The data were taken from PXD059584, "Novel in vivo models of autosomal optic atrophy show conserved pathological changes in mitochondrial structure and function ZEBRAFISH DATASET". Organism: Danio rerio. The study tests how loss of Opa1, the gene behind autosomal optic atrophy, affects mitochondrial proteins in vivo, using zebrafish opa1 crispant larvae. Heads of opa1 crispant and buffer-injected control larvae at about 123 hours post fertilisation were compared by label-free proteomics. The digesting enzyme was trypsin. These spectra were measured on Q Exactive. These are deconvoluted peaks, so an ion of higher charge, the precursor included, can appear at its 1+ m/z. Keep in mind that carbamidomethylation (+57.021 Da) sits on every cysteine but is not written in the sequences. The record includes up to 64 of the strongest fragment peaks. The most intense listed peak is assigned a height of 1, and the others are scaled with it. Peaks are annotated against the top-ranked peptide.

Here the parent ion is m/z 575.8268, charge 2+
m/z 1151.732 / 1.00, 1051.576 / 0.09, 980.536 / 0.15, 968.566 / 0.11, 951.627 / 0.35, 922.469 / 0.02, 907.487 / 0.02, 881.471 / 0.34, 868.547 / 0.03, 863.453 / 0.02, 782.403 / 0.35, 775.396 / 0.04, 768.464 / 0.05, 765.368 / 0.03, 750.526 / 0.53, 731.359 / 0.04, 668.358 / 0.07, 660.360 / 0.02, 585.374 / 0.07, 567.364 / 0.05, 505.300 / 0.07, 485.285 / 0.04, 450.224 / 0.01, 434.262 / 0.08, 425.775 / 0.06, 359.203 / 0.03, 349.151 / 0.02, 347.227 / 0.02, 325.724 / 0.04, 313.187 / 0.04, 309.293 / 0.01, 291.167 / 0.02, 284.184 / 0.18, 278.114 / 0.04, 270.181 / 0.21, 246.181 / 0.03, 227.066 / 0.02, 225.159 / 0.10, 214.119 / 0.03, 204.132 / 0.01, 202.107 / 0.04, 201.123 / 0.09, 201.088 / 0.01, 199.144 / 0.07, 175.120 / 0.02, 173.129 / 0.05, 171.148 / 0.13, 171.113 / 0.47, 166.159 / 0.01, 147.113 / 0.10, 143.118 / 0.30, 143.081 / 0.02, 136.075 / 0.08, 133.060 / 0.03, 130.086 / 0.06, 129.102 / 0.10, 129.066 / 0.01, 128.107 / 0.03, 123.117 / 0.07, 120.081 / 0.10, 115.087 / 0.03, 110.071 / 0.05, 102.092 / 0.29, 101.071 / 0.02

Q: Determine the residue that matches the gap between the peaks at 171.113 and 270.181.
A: Gap of 99.068 observed, consistent with residue mass 99.068 for valine (V).

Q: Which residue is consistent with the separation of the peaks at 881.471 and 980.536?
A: Peak-to-peak difference 99.065; matches valine (V), residue mass 99.068.

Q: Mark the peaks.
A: 147.113 (y1+), 246.181 (y2+), 347.227 (y3+), 434.262 (y4+), 505.300 (y5+), 668.358 (y6+), 782.403 (y7+), 881.471 (y8+), 980.536 (y9+), 1051.576 (y10+), 171.113 (b2+), 270.181 (b3+), 129.102 (y1-H2O+), 130.086 (y1-NH3+), 863.453 (y8-H2O+), 143.118 (a2+), 313.187 (VVN internal), 349.151 (NYA internal), 136.075 (immonium Y)

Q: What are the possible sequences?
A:
#1 VAVVNYASTVK: 0.99

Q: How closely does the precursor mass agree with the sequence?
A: Taking 575.8270 as the calculated m/z, the error equals -0.3 ppm.

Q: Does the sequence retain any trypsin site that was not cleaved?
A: The peptide contains none.